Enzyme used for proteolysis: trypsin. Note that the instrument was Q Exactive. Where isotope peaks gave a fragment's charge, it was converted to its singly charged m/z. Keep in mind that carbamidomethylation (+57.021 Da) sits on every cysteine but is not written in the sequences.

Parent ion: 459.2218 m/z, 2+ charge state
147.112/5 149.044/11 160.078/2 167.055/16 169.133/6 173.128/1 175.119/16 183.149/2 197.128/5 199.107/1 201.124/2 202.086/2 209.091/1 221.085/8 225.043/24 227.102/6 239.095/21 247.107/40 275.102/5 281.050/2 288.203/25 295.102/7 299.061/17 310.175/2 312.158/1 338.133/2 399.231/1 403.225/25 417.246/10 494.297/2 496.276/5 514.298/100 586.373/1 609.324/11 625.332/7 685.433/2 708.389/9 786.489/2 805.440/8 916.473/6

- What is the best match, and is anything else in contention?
  [Gln->pyro-Glu]-QYEPEIR
Probability: 0.98

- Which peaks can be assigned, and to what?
  * 175.119 = y1
* 199.107 = EP-CO internal
* 209.091 = EP-H2O internal
* 227.102 = EP internal
* 247.107 = a2
* 275.102 = b2
* 288.203 = y2
* 399.231 = y3-H2O
* 417.246 = y3
* 514.298 = y4
* 625.332 = y5-H2O

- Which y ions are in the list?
  y1, y2, y3 and y4.